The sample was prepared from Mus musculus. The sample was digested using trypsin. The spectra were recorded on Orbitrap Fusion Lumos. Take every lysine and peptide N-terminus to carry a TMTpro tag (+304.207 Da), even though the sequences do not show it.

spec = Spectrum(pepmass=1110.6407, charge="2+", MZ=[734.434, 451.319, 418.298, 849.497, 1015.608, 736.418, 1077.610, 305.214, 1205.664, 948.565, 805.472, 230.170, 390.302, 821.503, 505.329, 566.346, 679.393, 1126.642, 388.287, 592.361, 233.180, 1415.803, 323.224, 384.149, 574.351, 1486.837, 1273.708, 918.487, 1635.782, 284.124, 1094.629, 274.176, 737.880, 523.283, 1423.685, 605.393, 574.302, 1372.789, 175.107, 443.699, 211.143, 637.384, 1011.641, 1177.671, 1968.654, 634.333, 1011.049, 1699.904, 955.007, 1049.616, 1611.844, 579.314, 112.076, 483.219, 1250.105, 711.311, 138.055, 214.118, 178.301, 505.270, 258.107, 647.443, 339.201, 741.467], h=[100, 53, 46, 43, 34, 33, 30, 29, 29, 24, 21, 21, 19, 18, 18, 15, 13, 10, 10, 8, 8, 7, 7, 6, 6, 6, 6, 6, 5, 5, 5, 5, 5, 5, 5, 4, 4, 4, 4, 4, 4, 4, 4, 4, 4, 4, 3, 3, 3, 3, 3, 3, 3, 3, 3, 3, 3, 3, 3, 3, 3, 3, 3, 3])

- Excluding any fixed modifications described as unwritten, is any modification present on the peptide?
  No, nothing to report.

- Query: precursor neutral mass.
  Evaluating 2 × (m/z − 1.00728) gives 2219.267 Da.

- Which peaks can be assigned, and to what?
  451.319  y1
566.346  y2
637.384  y3
734.434  y4
805.472  y5
1015.608  y7
418.298  b1
505.329  b2
592.361  b3
679.393  b4
736.418  b5
849.497  b6
948.565  b7
1077.610  b8
1205.664  b9
1415.803  b11
1486.837  b12
1126.642  y8-NH3
574.351  b3-H2O
390.302  a1
821.503  a6
1049.616  a8
1177.671  a9
211.143  internal PL
258.107  internal EQ
284.124  internal PAD
339.201  internal QPL
305.214  intact tag

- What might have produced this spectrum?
  ISSSGIVEQPLAPADK
Confidence in the match: 0.99
Alternative assignments: none found

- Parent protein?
  Protein O-mannosyl-transferase TMTC3 (Tmtc3, Q8BRH0), residues 823 to 838.

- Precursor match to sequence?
  Calculated m/z: 1110.6402; error: +0.5 ppm.

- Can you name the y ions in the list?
  y1, y2, y3, y4, y5 and y7.

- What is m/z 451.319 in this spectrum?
  Assignment for m/z 451.319: y1, i.e. the last residue (K), charge 1+.